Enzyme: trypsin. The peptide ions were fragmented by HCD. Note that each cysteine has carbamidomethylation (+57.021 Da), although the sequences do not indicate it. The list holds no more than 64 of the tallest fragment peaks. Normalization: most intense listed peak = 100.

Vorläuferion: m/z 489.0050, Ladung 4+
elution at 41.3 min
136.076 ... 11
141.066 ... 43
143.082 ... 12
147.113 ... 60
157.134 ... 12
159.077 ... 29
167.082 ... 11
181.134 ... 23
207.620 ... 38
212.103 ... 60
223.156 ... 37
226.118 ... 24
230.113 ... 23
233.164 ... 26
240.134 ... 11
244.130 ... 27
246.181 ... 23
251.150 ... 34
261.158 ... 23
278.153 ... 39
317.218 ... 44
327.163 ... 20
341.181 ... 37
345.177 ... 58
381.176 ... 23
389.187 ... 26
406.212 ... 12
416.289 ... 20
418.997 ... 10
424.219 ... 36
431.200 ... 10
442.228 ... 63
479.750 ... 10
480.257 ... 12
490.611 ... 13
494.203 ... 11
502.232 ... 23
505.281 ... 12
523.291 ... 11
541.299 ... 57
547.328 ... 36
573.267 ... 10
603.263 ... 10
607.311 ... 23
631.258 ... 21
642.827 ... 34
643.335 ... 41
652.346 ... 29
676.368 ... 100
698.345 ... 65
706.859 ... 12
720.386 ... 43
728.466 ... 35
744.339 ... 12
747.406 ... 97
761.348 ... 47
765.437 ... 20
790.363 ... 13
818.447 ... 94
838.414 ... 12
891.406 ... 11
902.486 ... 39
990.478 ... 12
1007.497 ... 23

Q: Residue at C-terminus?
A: The residue is lysine (K).

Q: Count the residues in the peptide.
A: 17 residues in total.

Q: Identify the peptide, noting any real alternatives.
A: {"KDTPVQASSHHLFVQMK": "confident, 99%"}

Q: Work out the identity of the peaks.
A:
mz,ion
698.345,y12-NH3++
442.228,b4
147.113,y1
345.177,b3
541.299,b5
643.335,y11++ isotope
902.486,y7
278.153,y2
424.219,b4-H2O
642.827,y11++
652.346,y5
244.130,b2
389.187,y3-NH3
226.118,b2-H2O
607.311,y10++
765.437,y6
327.163,b3-H2O
406.212,y3
505.281,y4
706.859,y12++
523.291,b5-H2O